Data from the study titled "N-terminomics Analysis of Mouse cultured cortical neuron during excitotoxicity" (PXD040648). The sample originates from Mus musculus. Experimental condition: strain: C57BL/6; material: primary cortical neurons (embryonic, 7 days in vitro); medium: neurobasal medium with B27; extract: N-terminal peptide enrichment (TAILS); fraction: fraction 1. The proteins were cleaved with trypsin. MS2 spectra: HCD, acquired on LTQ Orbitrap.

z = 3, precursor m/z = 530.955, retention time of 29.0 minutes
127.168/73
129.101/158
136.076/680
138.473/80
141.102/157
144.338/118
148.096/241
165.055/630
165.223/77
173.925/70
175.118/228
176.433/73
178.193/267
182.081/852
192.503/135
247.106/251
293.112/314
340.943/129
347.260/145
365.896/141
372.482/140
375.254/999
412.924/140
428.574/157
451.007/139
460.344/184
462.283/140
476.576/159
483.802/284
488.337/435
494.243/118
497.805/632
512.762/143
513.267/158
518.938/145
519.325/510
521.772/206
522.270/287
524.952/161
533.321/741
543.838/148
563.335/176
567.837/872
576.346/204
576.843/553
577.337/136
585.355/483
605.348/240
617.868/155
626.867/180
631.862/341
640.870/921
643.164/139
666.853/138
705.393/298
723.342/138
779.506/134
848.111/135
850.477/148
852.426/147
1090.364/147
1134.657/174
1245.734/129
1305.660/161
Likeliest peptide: APAVGK(me2)K(me2)ASQASQEY (0.35)
Neutral mass: 1589.843 Da
Matched peaks: imm Y = 136.076 | a2 = 141.102 | y1 = 182.081 | y2-H2O = 293.112 | b10++ = 497.805 | parent-H2O+++ = 524.952 | b11++ = 533.321 | b12-H2O++ = 567.837 | b12++ = 576.843 | b13-H2O++ = 631.862 | b13++ = 640.870 | b14++ = 705.393 | b8 = 779.506 | b12-H2O = 1134.657